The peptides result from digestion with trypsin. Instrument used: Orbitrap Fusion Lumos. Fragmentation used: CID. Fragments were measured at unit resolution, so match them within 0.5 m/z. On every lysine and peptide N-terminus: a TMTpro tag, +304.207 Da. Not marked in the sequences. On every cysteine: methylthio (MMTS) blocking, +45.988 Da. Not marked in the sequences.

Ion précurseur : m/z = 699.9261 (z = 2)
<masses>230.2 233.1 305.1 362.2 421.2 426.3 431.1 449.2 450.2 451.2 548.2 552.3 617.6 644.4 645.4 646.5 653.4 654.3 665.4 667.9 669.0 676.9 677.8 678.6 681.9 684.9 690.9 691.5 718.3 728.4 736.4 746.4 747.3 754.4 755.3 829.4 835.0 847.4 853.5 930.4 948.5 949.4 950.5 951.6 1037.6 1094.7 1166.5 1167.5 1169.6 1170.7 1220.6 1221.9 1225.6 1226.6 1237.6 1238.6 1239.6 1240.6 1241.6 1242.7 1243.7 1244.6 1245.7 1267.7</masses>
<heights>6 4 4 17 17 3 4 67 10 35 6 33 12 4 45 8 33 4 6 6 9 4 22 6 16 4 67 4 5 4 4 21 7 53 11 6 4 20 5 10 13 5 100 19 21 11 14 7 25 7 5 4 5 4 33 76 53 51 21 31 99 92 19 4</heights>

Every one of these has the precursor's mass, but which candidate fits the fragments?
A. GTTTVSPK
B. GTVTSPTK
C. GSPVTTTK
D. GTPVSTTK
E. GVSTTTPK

GSPVTTTK, listed as C.

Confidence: 99%
Explained peaks:
362.2,b1
421.2,a2
431.1,b2-H2O
449.2,b2
450.2,b2 M+1
451.2,y1
552.3,y2
645.4,b4
646.5,b4 M+1
653.4,y3
654.3,y3 M+1
690.9,prec-H2O(2+)
728.4,b5-H2O
736.4,y4-H2O
746.4,b5
747.3,b5 M+1
754.4,y4
755.3,y4 M+1
829.4,b6-H2O
847.4,b6
853.5,y5
930.4,b7-H2O
948.5,b7
949.4,b7 M+1
950.5,y6
951.6,y6 M+1
1037.6,y7